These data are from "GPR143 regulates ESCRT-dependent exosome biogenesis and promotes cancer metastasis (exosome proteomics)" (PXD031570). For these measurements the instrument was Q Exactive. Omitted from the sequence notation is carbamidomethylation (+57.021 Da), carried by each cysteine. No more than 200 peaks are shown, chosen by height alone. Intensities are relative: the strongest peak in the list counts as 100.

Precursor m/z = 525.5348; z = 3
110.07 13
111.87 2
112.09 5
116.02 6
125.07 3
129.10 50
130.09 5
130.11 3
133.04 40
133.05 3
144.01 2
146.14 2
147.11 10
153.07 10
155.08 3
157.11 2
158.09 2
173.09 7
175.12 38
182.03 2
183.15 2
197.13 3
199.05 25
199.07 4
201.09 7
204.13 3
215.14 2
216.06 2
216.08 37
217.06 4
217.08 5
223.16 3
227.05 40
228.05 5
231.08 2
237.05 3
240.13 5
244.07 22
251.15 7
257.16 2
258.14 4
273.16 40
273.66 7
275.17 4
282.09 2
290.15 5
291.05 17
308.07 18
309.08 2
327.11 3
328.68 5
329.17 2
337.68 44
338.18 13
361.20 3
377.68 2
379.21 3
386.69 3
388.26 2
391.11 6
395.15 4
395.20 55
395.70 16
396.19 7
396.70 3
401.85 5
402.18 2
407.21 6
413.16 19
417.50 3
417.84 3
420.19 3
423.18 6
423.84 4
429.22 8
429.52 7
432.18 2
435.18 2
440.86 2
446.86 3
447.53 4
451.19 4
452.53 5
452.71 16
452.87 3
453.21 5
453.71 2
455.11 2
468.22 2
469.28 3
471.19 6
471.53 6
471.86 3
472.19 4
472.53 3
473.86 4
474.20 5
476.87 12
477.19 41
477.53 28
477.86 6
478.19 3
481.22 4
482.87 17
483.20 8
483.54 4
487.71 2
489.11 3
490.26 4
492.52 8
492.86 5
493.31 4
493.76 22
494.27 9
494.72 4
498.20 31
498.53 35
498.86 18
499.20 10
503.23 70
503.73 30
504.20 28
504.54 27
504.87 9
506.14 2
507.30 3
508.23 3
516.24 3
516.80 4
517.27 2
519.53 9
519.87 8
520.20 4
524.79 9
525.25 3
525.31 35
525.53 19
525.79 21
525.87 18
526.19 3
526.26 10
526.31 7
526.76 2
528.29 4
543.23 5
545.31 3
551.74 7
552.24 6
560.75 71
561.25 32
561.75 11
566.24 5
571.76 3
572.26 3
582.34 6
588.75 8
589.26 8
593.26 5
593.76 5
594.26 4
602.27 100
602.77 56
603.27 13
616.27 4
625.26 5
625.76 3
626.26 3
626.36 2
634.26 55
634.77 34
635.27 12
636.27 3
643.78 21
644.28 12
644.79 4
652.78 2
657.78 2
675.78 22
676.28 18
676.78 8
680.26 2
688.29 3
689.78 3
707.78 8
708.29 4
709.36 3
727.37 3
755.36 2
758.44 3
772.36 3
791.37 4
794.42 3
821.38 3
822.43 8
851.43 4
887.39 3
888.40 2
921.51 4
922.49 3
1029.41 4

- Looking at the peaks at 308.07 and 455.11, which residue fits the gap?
  Difference 147.04, in line with methionine (M) with oxidation (residue mass 147.04).

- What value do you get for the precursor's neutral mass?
  1573.583 Da, the result of (m/z minus 1.00728) times 3.

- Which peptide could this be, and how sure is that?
  - CM(ox)M(ox)DTDDEVRDR (firm, 99%)

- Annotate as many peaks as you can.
  602.27 is y10-CH4SO²⁺; 560.75 is y9²⁺; 503.23 is y8²⁺; 602.77 is y10-CH4SO²⁺ isotope; 634.26 is y10²⁺; 395.20 is y6²⁺; 337.68 is y5²⁺; 273.16 is y4²⁺; 133.04 is a1; 175.12 is y1; 634.77 is y10²⁺ isotope; 561.25 is y9²⁺ isotope; 503.73 is y8²⁺ isotope; 504.20 is precursor-CH4SO³⁺; 504.54 is precursor-CH4SO³⁺ isotope; 675.78 is y11-CH4SO²⁺; 244.07 is b2-CH4SO; 525.53 is precursor³⁺; 525.87 is precursor³⁺ isotope; 676.28 is y11-CH4SO²⁺ isotope; 308.07 is b2; 452.71 is y7²⁺; 395.70 is y6²⁺ isotope; 603.27 is y10-CH4SO²⁺ 2nd isotope; 338.18 is y5²⁺ isotope; 635.27 is y10²⁺ 2nd isotope; 561.75 is y9²⁺ 2nd isotope; 504.87 is precursor-CH4SO³⁺ 2nd isotope; 519.53 is precursor-H2O³⁺; 707.78 is y11²⁺; 519.87 is precursor-H2O³⁺ isotope; 429.22 is y3-NH3; 676.78 is y11-CH4SO²⁺ 2nd isotope; 273.66 is y4²⁺ isotope; 551.74 is y9-H2O²⁺; 552.24 is y9-NH3²⁺; 391.11 is b3-CH4SO; 423.18 is y10³⁺; 328.68 is y5-H2O²⁺; 290.15 is y2; 625.26 is y10-H2O²⁺; 453.21 is y7²⁺ isotope; 112.09 is immonium R-NH3; 520.20 is precursor-H2O³⁺ 2nd isotope; 528.29 is y4-NH3; 472.19 is y11³⁺; 708.29 is y11²⁺ isotope; 494.72 is y8-NH3²⁺; 626.26 is y10-H2O²⁺ 2nd isotope; 772.36 is y6-NH3; 386.69 is y6-NH3²⁺; 625.76 is y10-H2O²⁺ isotope; 887.39 is y7-NH3; 472.53 is y11³⁺ isotope; 545.31 is y4; 506.14 is b4-CH4SO; 453.71 is y7²⁺ 2nd isotope; 157.11 is y1-H2O; 888.40 is y7-NH3 isotope; 455.11 is b3; 309.08 is b2 isotope; 158.09 is y1-NH3; 329.17 is y5-H2O²⁺ isotope